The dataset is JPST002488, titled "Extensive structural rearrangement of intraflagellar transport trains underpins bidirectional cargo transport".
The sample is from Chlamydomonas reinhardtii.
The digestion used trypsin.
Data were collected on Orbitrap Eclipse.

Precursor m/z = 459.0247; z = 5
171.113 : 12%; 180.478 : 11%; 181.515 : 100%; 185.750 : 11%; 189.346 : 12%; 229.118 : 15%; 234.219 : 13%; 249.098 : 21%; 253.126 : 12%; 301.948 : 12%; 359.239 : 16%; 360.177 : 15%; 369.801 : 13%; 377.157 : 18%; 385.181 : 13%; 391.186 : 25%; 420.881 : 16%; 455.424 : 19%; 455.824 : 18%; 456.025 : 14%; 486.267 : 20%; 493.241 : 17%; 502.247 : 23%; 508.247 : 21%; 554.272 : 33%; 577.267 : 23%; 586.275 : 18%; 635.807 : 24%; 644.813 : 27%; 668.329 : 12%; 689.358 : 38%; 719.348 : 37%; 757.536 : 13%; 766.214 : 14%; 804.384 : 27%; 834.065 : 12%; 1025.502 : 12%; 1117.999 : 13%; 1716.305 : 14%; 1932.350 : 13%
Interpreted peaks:
- b2, 249.098
- b4, 377.157
- parent-H2O 5+, 455.424
- y4, 486.267
- y9-H2O 2+, 493.241
- y9 2+, 502.247
- b10 2+, 508.247
- b12-H2O 2+, 586.275
- b13-H2O 2+, 635.807
- b13 2+, 644.813
Matches:
1. (-17.03)-QHAGPVHAPHSSVPFDGTTTHK	highly likely
Elemental formula: C101H147N31O31 | Monoisotopic mass: 2290.0879 Da | Cleavages seen: 5 of 21 | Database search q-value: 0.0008 | Protein: Uncharacterized protein (CHLRE_14g613550v5, A0A2K3CXE3) | Residues: 184-205 | Taxon: Chlamydomonas reinhardtii